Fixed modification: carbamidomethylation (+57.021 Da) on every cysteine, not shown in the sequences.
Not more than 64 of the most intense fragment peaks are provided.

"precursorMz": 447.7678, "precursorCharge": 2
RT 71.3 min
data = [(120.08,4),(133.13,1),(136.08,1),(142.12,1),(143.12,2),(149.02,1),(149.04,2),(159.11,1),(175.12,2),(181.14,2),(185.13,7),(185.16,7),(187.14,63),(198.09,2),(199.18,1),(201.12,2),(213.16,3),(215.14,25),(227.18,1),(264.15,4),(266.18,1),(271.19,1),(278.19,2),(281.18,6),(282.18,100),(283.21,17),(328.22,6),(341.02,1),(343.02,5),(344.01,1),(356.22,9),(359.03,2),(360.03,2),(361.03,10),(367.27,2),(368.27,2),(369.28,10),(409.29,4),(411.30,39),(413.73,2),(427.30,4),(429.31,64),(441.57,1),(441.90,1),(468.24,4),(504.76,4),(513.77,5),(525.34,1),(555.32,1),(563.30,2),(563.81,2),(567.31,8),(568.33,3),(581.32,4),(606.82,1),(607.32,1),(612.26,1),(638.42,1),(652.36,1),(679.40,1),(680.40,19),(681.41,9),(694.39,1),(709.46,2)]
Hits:
1. TLLVADPR[+10.0083]: 0.95
Formula: C33[13C]6H69N7[15N]4O12
Precursor mass error: +0.1 ppm
Matched intensity: 49%
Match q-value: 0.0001
From protein: Small ribosomal subunit protein uS9 (RPS16, P62249)
Organism: Homo sapiens
Neutral mass: 893.521 Da
Fragment matches:
m/z 185.13: y1
m/z 185.16: int(LV-28)
m/z 187.14: a2
m/z 199.18: int(LL-28)
m/z 213.16: int(LV)
m/z 215.14: b2
m/z 227.18: int(LL)
m/z 282.18: y2
m/z 328.22: b3
m/z 468.24: y4
m/z 567.31: y5
m/z 680.40: y6

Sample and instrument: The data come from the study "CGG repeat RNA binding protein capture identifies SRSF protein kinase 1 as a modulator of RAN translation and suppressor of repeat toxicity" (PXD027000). Derived from Homo sapiens. Sample details: strain: HEK293T; material: cells; extract: FLAG pull-down of PP7-tagged RNA. Proteolysis was carried out with trypsin. The instrument was Orbitrap Fusion, and the fragmentation method was HCD.